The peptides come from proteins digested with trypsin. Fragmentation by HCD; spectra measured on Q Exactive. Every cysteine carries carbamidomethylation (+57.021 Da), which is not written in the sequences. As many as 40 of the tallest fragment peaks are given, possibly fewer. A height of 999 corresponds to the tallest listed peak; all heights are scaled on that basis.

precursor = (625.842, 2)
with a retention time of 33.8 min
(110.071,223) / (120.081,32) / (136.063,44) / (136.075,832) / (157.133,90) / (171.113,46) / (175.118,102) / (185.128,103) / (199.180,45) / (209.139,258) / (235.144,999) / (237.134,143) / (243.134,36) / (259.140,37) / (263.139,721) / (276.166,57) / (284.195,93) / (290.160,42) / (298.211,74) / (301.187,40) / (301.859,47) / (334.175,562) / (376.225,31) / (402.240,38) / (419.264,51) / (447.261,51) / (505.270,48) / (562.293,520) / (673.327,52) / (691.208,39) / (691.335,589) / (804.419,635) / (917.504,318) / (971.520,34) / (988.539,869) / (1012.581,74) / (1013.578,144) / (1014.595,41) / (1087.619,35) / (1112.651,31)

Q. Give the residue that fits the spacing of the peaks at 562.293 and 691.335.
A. Measured gap 129.042 versus residue mass 129.043: a match to glutamate (E).

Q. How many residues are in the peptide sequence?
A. A total of 11 residues.

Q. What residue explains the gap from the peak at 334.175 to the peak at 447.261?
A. The observed gap, 113.086, agrees with the residue mass of leucine or isoleucine (L/I), 113.084.

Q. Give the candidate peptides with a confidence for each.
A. {"YVALLEGTQTR": "secure"}

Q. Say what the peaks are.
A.
136.075: imm Y
157.133: int(AL-CO)
171.113: int(VA)
175.118: y1
185.128: int(AL)
235.144: a2
243.134: int(LE)
259.140: y2-NH3
263.139: b2
276.166: y2
284.195: int(VAL)
298.211: int(ALL)
334.175: b3
419.264: a4
447.261: b4
505.270: y4
562.293: y5
673.327: y6-H2O
691.335: y6
804.419: y7
917.504: y8
971.520: y9-NH3
988.539: y9

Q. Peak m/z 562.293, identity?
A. The signal at m/z 562.293 is annotated y5: the last 5 residues (GTQTR), charge 1+.

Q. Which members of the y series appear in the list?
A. y1, y2, y4, y5, y6, y7, y8 and y9.

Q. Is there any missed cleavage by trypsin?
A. Missed sites: 0.

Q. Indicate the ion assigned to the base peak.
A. m/z 235.144 = a2; the first 2 residues (YV), charge 1+, minus CO.